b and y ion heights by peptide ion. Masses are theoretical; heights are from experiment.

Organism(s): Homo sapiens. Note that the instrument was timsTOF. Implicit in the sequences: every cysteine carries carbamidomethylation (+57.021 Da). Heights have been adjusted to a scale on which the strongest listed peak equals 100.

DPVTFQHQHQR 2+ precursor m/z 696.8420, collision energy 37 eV
303.1775[100] <y2>
413.2031[57] <b4>
440.2365[40] <y3>
560.2715[54] <b5>
568.2950[70] <y4>
705.3539[77] <y5>
833.4125[62] <y6>
980.4809[97] <y7>
1081.5286[30] <y8>

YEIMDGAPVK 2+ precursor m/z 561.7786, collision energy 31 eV
293.1132[29] <b2>
343.2340[7] <y3>
471.2926[20] <y5>
586.3195[8] <y6>
717.3600[100] <y7>
830.4440[75] <y8>
959.4866[10] <y9>

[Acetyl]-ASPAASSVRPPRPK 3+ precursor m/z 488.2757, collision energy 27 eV
369.1768[49] <b4>
547.8251[78] <y10^2>
583.3436[60] <y11^2>
594.3722[18] <y5>
631.8701[78] <y12^2>
675.3860[100] <y13^2>

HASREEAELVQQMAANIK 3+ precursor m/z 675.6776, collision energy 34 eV
260.1969[31] <y2>
374.2398[41] <y3>
391.1830[63] <b7^2>
445.2769[35] <y4>
452.2395[52] <y8^2>
455.7043[45] <b8^2>
501.7737[38] <y9^2>
512.2463[42] <b9^2>
516.3140[48] <y5>
561.7805[82] <b10^2>
625.8098[40] <b11^2>
647.3545[100] <y6>
689.8391[39] <b12^2>
710.3217[34] <b6>
755.3594[48] <b13^2>
775.4131[49] <y7>
781.3588[6] <b7>
826.3965[33] <b15^2>
883.4180[13] <b16^2>
903.4717[26] <y8>
908.9647[45] <y16^2>
910.4013[65] <b8>
939.9600[42] <b17^2>
944.4833[34] <y17^2>
1002.5401[34] <y9>
1023.4854[55] <b9>
1115.6241[11] <y10>
1122.5538[26] <b10>